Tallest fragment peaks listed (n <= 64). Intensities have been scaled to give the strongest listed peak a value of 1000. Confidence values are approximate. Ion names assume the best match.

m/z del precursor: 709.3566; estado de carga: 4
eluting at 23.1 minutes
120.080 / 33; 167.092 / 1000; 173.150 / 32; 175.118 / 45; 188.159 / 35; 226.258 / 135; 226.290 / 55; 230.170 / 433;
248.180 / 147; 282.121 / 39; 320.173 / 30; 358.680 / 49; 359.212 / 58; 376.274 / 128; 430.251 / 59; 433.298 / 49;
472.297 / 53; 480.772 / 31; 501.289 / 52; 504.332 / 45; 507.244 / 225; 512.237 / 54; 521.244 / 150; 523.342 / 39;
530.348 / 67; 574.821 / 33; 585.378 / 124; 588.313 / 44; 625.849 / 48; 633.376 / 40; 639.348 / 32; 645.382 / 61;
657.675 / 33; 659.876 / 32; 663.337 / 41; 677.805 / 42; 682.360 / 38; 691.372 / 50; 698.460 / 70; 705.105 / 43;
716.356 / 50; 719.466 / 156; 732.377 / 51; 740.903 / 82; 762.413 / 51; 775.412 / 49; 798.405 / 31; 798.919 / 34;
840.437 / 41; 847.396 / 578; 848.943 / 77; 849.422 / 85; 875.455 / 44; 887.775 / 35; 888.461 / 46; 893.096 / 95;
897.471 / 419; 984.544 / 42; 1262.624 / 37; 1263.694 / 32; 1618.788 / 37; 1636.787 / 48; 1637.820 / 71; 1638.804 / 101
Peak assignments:
ion	m/z
y1 +K[+229.1629]	376.274
y2 +Q	504.332
y3 +E	633.376
y4 +E	762.413
y8^2	740.903
y10^2 +TD	848.943
y11^2 +P	897.471
y12^3 +H[+57.0215]	663.337
b2 +[+229.1629]-AE	430.251
b3 +A	501.289
b4 +S	588.313
b6 +SG	732.377
b7 +D	847.396
b8^2 +H[+57.0215]	521.244
b11^2 +PTD	677.805
y10-17^2	840.437
y11-18^2	888.461
b8-18^2	512.237
prec-17^4	705.105
tag ion	230.170
Peptide: [+229.1629]-AEASSGDH[+57.0215]PTDTEMK[+229.1629]EEQK[+229.1629] [90%]
Chemical formula: C109[13C]12H195N28[15N]3O44S
Calculated monoisotopic mass: 2833.4009 Da
Intensity explained: 41%
From protein: Peptidyl-prolyl cis-trans isomerase FKBP4 (FKBP4, Q02790)
Residues: 427-445
Protein's organism: Homo sapiens
Neutral mass: 2833.397 Da
Residues whose order the peaks leave open: A1-E2, S5-G6, T10-D11, T12-K15

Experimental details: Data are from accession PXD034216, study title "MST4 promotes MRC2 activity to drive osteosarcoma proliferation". This sample is of Homo sapiens origin. The sample: strain: SaOS-2; material: osteosarcoma cells; tmt mix: MST4 overexpression and empty vector control, three replicates each. Peptides were generated by digestion with trypsin. Instrument used: Orbitrap Fusion. Fragmentation used: HCD.